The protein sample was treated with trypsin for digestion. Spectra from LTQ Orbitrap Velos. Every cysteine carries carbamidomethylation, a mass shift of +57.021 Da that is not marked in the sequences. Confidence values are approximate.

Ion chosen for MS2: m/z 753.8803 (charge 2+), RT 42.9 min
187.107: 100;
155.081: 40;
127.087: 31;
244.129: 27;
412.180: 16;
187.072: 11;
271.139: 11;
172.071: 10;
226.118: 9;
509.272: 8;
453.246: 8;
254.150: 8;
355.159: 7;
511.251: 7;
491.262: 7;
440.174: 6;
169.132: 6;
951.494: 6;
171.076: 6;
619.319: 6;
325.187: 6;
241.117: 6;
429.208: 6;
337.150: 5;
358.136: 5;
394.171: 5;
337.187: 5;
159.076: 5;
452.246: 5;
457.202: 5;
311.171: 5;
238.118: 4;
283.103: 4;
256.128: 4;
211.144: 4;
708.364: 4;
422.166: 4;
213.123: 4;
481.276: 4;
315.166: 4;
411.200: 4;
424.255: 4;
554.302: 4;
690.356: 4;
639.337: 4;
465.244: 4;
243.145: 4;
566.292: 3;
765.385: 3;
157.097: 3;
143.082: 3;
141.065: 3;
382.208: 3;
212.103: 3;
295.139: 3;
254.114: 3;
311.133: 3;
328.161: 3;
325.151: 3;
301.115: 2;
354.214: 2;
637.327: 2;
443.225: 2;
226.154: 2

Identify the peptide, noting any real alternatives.
- GENGVVGPTGPVGAAGPA [near certain]

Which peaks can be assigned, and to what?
{"a2": 159.076, "b2": 187.072, "y2": 187.107, "y3-H2O": 226.118, "int. GPT-H2O": 238.118, "y3": 244.129, "int. VGP": 254.150, "int. GPT": 256.128, "int. NGV": 271.139, "b3-H2O": 283.103, "b3": 301.115, "int. GPVG": 311.171, "y4": 315.166, "int. PVGA": 325.187, "b4": 358.136, "a5": 429.208, "b5-NH3": 440.174, "y6": 443.225, "int. PVGAAG": 453.246, "b5": 457.202, "int. PTGPVG": 509.272, "y8": 639.337, "y12": 951.494}